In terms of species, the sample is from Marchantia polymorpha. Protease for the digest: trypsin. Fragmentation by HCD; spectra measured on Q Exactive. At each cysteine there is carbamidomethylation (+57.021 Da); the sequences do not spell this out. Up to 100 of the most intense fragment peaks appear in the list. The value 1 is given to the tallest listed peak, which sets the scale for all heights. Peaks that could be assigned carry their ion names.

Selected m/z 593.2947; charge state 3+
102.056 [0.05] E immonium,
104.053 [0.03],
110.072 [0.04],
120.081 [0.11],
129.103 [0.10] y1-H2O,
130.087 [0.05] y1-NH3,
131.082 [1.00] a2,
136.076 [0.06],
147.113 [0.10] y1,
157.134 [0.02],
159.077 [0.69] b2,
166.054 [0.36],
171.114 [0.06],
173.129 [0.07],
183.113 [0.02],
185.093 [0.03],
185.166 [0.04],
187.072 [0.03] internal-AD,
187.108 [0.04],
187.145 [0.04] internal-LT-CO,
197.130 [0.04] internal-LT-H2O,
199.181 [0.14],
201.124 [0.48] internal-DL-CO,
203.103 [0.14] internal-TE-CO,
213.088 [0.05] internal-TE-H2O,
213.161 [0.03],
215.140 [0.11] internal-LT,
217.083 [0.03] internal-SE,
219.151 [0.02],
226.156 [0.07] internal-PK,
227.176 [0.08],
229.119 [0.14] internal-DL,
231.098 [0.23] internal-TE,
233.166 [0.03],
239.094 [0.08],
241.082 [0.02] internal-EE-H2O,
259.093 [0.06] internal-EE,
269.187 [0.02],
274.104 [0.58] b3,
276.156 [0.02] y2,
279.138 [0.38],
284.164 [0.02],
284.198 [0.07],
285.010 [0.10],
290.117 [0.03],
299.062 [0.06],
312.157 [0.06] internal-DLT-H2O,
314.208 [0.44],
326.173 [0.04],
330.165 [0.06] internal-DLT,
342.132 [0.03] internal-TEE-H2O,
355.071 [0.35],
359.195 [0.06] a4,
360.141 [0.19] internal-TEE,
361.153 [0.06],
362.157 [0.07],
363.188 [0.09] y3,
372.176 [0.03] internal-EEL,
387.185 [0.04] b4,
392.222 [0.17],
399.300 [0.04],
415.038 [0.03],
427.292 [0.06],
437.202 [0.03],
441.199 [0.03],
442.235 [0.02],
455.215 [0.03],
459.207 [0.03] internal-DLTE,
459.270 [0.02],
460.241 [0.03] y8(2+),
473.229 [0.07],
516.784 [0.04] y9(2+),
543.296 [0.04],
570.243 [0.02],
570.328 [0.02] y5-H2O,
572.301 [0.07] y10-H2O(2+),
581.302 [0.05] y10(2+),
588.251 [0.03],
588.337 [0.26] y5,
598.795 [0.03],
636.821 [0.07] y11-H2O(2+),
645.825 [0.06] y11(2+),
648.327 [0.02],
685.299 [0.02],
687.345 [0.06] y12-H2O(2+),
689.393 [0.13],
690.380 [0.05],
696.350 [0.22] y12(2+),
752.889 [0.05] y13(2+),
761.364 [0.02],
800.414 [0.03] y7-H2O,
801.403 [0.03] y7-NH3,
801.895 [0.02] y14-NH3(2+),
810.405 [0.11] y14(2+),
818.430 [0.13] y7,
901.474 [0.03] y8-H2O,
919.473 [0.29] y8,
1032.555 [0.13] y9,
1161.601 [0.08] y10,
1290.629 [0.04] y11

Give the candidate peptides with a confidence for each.
SADLTEELTETPKSEK (prob. 99%)